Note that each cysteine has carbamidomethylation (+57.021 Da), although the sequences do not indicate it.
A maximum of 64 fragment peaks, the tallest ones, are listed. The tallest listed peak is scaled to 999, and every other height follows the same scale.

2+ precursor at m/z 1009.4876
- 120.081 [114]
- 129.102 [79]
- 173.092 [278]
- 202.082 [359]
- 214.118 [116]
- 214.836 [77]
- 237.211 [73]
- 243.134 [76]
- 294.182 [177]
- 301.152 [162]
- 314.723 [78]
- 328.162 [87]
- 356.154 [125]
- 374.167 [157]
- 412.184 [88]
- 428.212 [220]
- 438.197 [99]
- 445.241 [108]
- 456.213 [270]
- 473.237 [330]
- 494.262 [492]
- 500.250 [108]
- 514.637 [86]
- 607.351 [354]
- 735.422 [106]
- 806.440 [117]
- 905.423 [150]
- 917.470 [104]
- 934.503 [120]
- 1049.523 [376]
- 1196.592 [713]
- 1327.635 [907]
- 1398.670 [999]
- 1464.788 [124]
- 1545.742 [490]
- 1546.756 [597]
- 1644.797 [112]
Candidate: ATSNVFAMFDQAQIAEFK
ID confidence: very high, 99%
Modified residues: none
Theoretical neutral mass: 2016.9615 Da
Explained intensity: 86%
Cleavages seen: 12 of 17
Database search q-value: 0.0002
Residues the ladder does not order: A1-T2, S3-N4, A12-Q13, A15-E16, F17-K18
Explained peaks: imm. F 120.081 | y1-18 129.102 | b2 173.092 | internal SN 202.082 | internal NV 214.118 | y2 294.182 | internal SNV 301.152 | internal QAQ 328.162 | b4-18 356.154 | b4 374.167 | a5 445.241 | b5-17 456.213 | b5 473.237 | y4 494.262 | y5 607.351 | y7 806.440 | y8-17 917.470 | y8 934.503 | y9 1049.523 | y10 1196.592 | y11 1327.635 | y12 1398.670 | y13 1545.742 | y13 M+1 1546.756 | y14 1644.797

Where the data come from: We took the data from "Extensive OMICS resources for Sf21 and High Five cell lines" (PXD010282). Organisms in this study: Spodoptera frugiperda and Trichoplusia ni. Experimental condition: strain: High Five; material: cells; extract: tryptic peptides, high pH reversed-phase prefractionated; method: MaxQuant Andromeda peak list, HCD FTMS. Digestion protease: trypsin. Fragments with a clear isotope pattern were recalculated as singly charged ions.